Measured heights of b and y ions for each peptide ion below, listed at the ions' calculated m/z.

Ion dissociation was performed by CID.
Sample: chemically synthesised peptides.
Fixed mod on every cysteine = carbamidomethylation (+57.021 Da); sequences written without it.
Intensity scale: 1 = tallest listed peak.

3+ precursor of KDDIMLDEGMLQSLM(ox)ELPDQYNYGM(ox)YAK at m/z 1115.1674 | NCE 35
m/z=359.156, intensity=0.012, assignment=b3
m/z=381.213, intensity=0.008, assignment=y3
m/z=416.199, intensity=0.007, assignment=b7²⁺
m/z=472.240, intensity=0.027, assignment=b4
m/z=480.721, intensity=0.008, assignment=b8²⁺
m/z=509.232, intensity=0.008, assignment=b9²⁺
m/z=513.224, intensity=0.003, assignment=y8²⁺
m/z=528.249, intensity=0.012, assignment=y4
m/z=577.253, intensity=0.011, assignment=y9²⁺
m/z=585.270, intensity=0.051, assignment=y5
m/z=603.281, intensity=0.037, assignment=b5
m/z=631.294, intensity=0.010, assignment=b11²⁺
m/z=634.766, intensity=0.006, assignment=y10²⁺
m/z=683.293, intensity=0.159, assignment=y11²⁺
m/z=695.323, intensity=0.007, assignment=b12²⁺
m/z=716.365, intensity=0.075, assignment=b6
m/z=739.835, intensity=0.069, assignment=y12²⁺
m/z=748.333, intensity=0.060, assignment=y6
m/z=795.381, intensity=0.011, assignment=b14²⁺
m/z=804.356, intensity=0.021, assignment=y13²⁺
m/z=831.392, intensity=0.071, assignment=b7
m/z=862.376, intensity=0.075, assignment=y7
m/z=868.899, intensity=0.057, assignment=b15²⁺
m/z=877.874, intensity=0.060, assignment=y14²⁺
m/z=933.420, intensity=0.158, assignment=b16²⁺
m/z=934.416, intensity=0.067, assignment=y15²⁺
m/z=960.434, intensity=0.043, assignment=b8
m/z=977.932, intensity=0.033, assignment=y16²⁺
m/z=989.962, intensity=0.222, assignment=b17²⁺
m/z=1017.456, intensity=0.025, assignment=b9
m/z=1025.440, intensity=0.098, assignment=y8
m/z=1038.489, intensity=0.024, assignment=b18²⁺
m/z=1041.961, intensity=0.040, assignment=y17²⁺
m/z=1096.002, intensity=0.018, assignment=b19²⁺
m/z=1098.503, intensity=0.035, assignment=y18²⁺
m/z=1148.496, intensity=0.047, assignment=b10
m/z=1153.498, intensity=0.046, assignment=y9
m/z=1160.031, intensity=0.012, assignment=b20²⁺
m/z=1164.023, intensity=0.017, assignment=y19²⁺
m/z=1192.534, intensity=0.029, assignment=y20²⁺
m/z=1241.563, intensity=0.048, assignment=b21²⁺
m/z=1257.055, intensity=0.142, assignment=y21²⁺
m/z=1261.580, intensity=0.049, assignment=b11
m/z=1268.525, intensity=0.031, assignment=y10
m/z=1298.584, intensity=0.054, assignment=b22²⁺
m/z=1314.569, intensity=0.037, assignment=y22²⁺
m/z=1365.578, intensity=1.000, assignment=y11
m/z=1371.111, intensity=0.025, assignment=y23²⁺
m/z=1380.116, intensity=0.027, assignment=b23²⁺
m/z=1389.639, intensity=0.065, assignment=b12
m/z=1408.627, intensity=0.012, assignment=b24²⁺
m/z=1436.631, intensity=0.021, assignment=y24²⁺
m/z=1476.671, intensity=0.011, assignment=b13
m/z=1478.662, intensity=0.114, assignment=y12
m/z=1482.145, intensity=0.017, assignment=b25²⁺
m/z=1550.687, intensity=0.005, assignment=y26²⁺
m/z=1563.676, intensity=0.015, assignment=b26²⁺
m/z=1589.755, intensity=0.038, assignment=b14
m/z=1599.195, intensity=0.053, assignment=b27²⁺
m/z=1607.705, intensity=0.053, assignment=y13
m/z=1736.790, intensity=0.014, assignment=b15
m/z=1754.740, intensity=0.009, assignment=y14
m/z=1865.833, intensity=0.027, assignment=b16
m/z=1867.824, intensity=0.007, assignment=y15
m/z=1954.856, intensity=0.009, assignment=y16
m/z=1978.917, intensity=0.054, assignment=b17

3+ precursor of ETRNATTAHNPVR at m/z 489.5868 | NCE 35
m/z=175.119, intensity=0.071, assignment=y1
m/z=186.124, intensity=0.005, assignment=y3²⁺
m/z=194.103, intensity=0.002, assignment=b3²⁺
m/z=231.098, intensity=0.004, assignment=b2
m/z=243.145, intensity=0.003, assignment=y4²⁺
m/z=251.124, intensity=0.001, assignment=b4²⁺
m/z=274.187, intensity=0.009, assignment=y2
m/z=311.675, intensity=0.253, assignment=y5²⁺
m/z=337.167, intensity=0.008, assignment=b6²⁺
m/z=347.193, intensity=0.048, assignment=y6²⁺
m/z=371.240, intensity=0.369, assignment=y3
m/z=387.199, intensity=0.011, assignment=b3
m/z=387.691, intensity=0.005, assignment=b7²⁺
m/z=397.717, intensity=0.061, assignment=y7²⁺
m/z=423.209, intensity=0.016, assignment=b8²⁺
m/z=448.241, intensity=0.033, assignment=y8²⁺
m/z=483.759, intensity=1.000, assignment=y9²⁺
m/z=485.283, intensity=0.183, assignment=y4
m/z=491.739, intensity=0.006, assignment=b9²⁺
m/z=501.242, intensity=0.007, assignment=b4
m/z=540.781, intensity=0.025, assignment=y10²⁺
m/z=548.760, intensity=0.279, assignment=b10²⁺
m/z=572.279, intensity=0.021, assignment=b5
m/z=597.286, intensity=0.028, assignment=b11²⁺
m/z=618.831, intensity=0.010, assignment=y11²⁺
m/z=622.342, intensity=0.198, assignment=y5
m/z=646.821, intensity=0.120, assignment=b12²⁺
m/z=673.326, intensity=0.034, assignment=b6
m/z=693.379, intensity=0.045, assignment=y6
m/z=774.374, intensity=0.037, assignment=b7
m/z=794.427, intensity=0.032, assignment=y7
m/z=845.411, intensity=0.229, assignment=b8
m/z=895.474, intensity=0.002, assignment=y8
m/z=966.512, intensity=0.001, assignment=y9
m/z=982.470, intensity=0.005, assignment=b9
m/z=1096.513, intensity=0.003, assignment=b10

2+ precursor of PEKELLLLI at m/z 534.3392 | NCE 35
m/z=227.103, intensity=0.217, assignment=b2
m/z=242.624, intensity=0.001, assignment=b4²⁺
m/z=245.186, intensity=0.262, assignment=y2
m/z=299.166, intensity=0.002, assignment=b5²⁺
m/z=355.198, intensity=0.089, assignment=b3
m/z=355.708, intensity=0.089, assignment=b6²⁺
m/z=358.270, intensity=0.048, assignment=y3
m/z=412.250, intensity=0.396, assignment=b7²⁺
m/z=421.292, intensity=0.001, assignment=y7²⁺
m/z=468.792, intensity=1.000, assignment=b8²⁺
m/z=471.354, intensity=0.038, assignment=y4
m/z=484.240, intensity=0.053, assignment=b4
m/z=485.813, intensity=0.004, assignment=y8²⁺
m/z=584.438, intensity=0.009, assignment=y5
m/z=597.324, intensity=0.144, assignment=b5
m/z=710.408, intensity=0.390, assignment=b6
m/z=713.481, intensity=0.007, assignment=y6
m/z=823.492, intensity=0.838, assignment=b7
m/z=841.576, intensity=0.095, assignment=y7
m/z=936.576, intensity=0.144, assignment=b8
m/z=970.618, intensity=0.026, assignment=y8

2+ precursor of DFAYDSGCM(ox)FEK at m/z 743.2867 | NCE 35
m/z=263.103, intensity=0.247, assignment=b2
m/z=276.155, intensity=0.025, assignment=y2
m/z=334.140, intensity=0.419, assignment=b3
m/z=394.159, intensity=0.002, assignment=y6²⁺
m/z=423.224, intensity=0.087, assignment=y3
m/z=495.189, intensity=0.010, assignment=y8²⁺
m/z=497.203, intensity=0.192, assignment=b4
m/z=570.259, intensity=0.075, assignment=y4
m/z=576.720, intensity=0.120, assignment=y9²⁺
m/z=612.230, intensity=0.730, assignment=b5
m/z=612.239, intensity=0.730, assignment=y10²⁺
m/z=685.773, intensity=0.043, assignment=y11²⁺
m/z=699.262, intensity=0.191, assignment=b6
m/z=730.290, intensity=0.102, assignment=y5
m/z=756.284, intensity=0.047, assignment=b7
m/z=787.311, intensity=0.300, assignment=y6
m/z=874.343, intensity=0.478, assignment=y7
m/z=916.314, intensity=0.044, assignment=b8
m/z=989.370, intensity=1.000, assignment=y8
m/z=1063.350, intensity=0.059, assignment=b9
m/z=1152.434, intensity=0.613, assignment=y9
m/z=1210.418, intensity=0.057, assignment=b10
m/z=1223.471, intensity=0.230, assignment=y10
m/z=1339.461, intensity=0.229, assignment=b11

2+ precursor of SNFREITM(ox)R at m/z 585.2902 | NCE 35
m/z=175.119, intensity=0.200, assignment=y1
m/z=202.082, intensity=0.154, assignment=b2
m/z=268.647, intensity=0.004, assignment=y4²⁺
m/z=317.651, intensity=0.040, assignment=b5²⁺
m/z=322.154, intensity=0.084, assignment=y2
m/z=333.168, intensity=0.015, assignment=y5²⁺
m/z=349.151, intensity=0.122, assignment=b3
m/z=374.193, intensity=0.007, assignment=b6²⁺
m/z=411.219, intensity=0.048, assignment=y6²⁺
m/z=423.202, intensity=0.508, assignment=y3
m/z=424.717, intensity=0.151, assignment=b7²⁺
m/z=484.753, intensity=0.345, assignment=y7²⁺
m/z=498.234, intensity=0.122, assignment=b8²⁺
m/z=505.252, intensity=0.375, assignment=b4
m/z=536.286, intensity=1.000, assignment=y4
m/z=541.774, intensity=0.079, assignment=y8²⁺
m/z=634.294, intensity=0.714, assignment=b5
m/z=665.329, intensity=0.535, assignment=y5
m/z=747.378, intensity=0.731, assignment=b6
m/z=821.430, intensity=0.074, assignment=y6
m/z=848.426, intensity=0.375, assignment=b7
m/z=995.461, intensity=0.783, assignment=b8

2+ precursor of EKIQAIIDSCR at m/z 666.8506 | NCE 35
m/z=258.145, intensity=0.108, assignment=b2
m/z=335.150, intensity=0.116, assignment=y2
m/z=342.208, intensity=0.005, assignment=b6²⁺
m/z=371.229, intensity=0.267, assignment=b3
m/z=382.192, intensity=0.005, assignment=y6²⁺
m/z=422.182, intensity=0.605, assignment=y3
m/z=456.263, intensity=0.007, assignment=b8²⁺
m/z=499.287, intensity=0.051, assignment=b4
m/z=537.209, intensity=0.535, assignment=y4
m/z=538.282, intensity=0.131, assignment=y9²⁺
m/z=570.325, intensity=0.064, assignment=b5
m/z=579.795, intensity=0.019, assignment=b10²⁺
m/z=602.329, intensity=0.206, assignment=y10²⁺
m/z=650.293, intensity=1.000, assignment=y5
m/z=683.409, intensity=0.101, assignment=b6
m/z=763.377, intensity=0.667, assignment=y6
m/z=796.493, intensity=0.103, assignment=b7
m/z=834.414, intensity=0.744, assignment=y7
m/z=911.520, intensity=0.278, assignment=b8
m/z=962.472, intensity=0.625, assignment=y8
m/z=998.552, intensity=0.018, assignment=b9
m/z=1075.556, intensity=0.586, assignment=y9
m/z=1158.582, intensity=0.017, assignment=b10
m/z=1203.651, intensity=0.008, assignment=y10

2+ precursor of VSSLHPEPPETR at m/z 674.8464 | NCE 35
m/z=274.140, intensity=0.004, assignment=b3
m/z=276.167, intensity=0.098, assignment=y2
m/z=311.171, intensity=0.002, assignment=b6²⁺
m/z=387.224, intensity=0.010, assignment=b4
m/z=405.209, intensity=0.004, assignment=y3
m/z=413.209, intensity=0.028, assignment=y7²⁺
m/z=424.219, intensity=0.001, assignment=b8²⁺
m/z=472.745, intensity=0.043, assignment=b9²⁺
m/z=481.738, intensity=0.101, assignment=y8²⁺
m/z=502.262, intensity=0.016, assignment=y4
m/z=524.283, intensity=0.416, assignment=b5
m/z=537.267, intensity=0.002, assignment=b10²⁺
m/z=538.280, intensity=0.009, assignment=y9²⁺
m/z=581.796, intensity=0.067, assignment=y10²⁺
m/z=599.315, intensity=0.369, assignment=y5
m/z=621.336, intensity=0.016, assignment=b6
m/z=625.312, intensity=0.022, assignment=y11²⁺
m/z=728.357, intensity=0.030, assignment=y6
m/z=750.378, intensity=0.152, assignment=b7
m/z=825.410, intensity=1.000, assignment=y7
m/z=847.431, intensity=0.006, assignment=b8
m/z=944.484, intensity=0.001, assignment=b9
m/z=962.469, intensity=0.111, assignment=y8
m/z=1073.526, intensity=0.154, assignment=b10
m/z=1075.553, intensity=0.007, assignment=y9
m/z=1174.574, intensity=0.002, assignment=b11
m/z=1249.617, intensity=0.001, assignment=y11